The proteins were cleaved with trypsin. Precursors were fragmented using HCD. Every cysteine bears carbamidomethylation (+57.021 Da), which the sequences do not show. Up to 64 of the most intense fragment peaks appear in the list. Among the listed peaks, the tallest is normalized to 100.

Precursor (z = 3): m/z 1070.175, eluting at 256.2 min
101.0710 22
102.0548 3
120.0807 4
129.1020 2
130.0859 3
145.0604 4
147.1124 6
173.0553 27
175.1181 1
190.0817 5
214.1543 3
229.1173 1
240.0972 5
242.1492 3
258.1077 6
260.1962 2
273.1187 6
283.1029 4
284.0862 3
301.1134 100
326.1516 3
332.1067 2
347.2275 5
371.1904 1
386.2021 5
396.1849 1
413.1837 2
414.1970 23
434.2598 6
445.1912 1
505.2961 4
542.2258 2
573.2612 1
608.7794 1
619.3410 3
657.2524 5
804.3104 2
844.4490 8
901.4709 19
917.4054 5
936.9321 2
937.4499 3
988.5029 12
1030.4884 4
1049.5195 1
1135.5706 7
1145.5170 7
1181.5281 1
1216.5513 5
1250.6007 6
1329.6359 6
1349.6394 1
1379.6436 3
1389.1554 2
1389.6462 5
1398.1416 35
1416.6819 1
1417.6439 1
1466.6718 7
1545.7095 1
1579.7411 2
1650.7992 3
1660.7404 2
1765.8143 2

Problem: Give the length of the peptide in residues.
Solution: Length: 29 residues.

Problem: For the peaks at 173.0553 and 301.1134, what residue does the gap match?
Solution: The separation is 128.0581, consistent with glutamine (Q) at residue mass 128.0586.

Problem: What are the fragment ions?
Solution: 147.1124: y1 +K, 260.1962: y2 +L, 347.2275: y3 +S, 434.2598: y4 +S, 505.2961: y5 +A, 619.3410: y6 +N, 844.4490: y8 +PQ, 901.4709: y9 +G, 988.5029: y10 +S, 1135.5706: y11 +F, 1250.6007: y12 +D, 1379.6436: y13 +E, 1466.6718: y14 +S, 1650.7992: y16 +AL, 1765.8143: y17 +D, 1349.6394: y25 2+, 1398.1416: y26 2+ +P, 173.0553: b1 +[+43.0058]-E, 301.1134: b2 +Q, 414.1970: b3 +L, 129.1020: y1-H2O, 130.0859: y1-NH3, 1389.1554: y26-H2O 2+, 1389.6462: y26-NH3 2+, 283.1029: b2-H2O, 284.0862: b2-NH3, 396.1849: b3-H2O, 145.0604: a1, 273.1187: a2, 386.2021: a3, 214.1543: int QL-CO, 229.1173: int LD, 242.1492: int QL, 326.1516: int PPM, 332.1067: int SED, 413.1837: int PPMS, 445.1912: int LSED, 542.2258: int PPMSE, 657.2524: int PPMSED, 101.0710: immonium Q, 102.0548: immonium E, 120.0807: immonium F

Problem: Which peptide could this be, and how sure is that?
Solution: [+43.0058]-EQLPPMSEDFLLDALSEDFSGPQNASSLK
ID confidence: 99%

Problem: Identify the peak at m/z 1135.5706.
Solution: Peak at m/z 1135.5706, assigned y11: the last 11 residues (FSGPQNASSLK), charge 1+.

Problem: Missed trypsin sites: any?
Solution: There are none.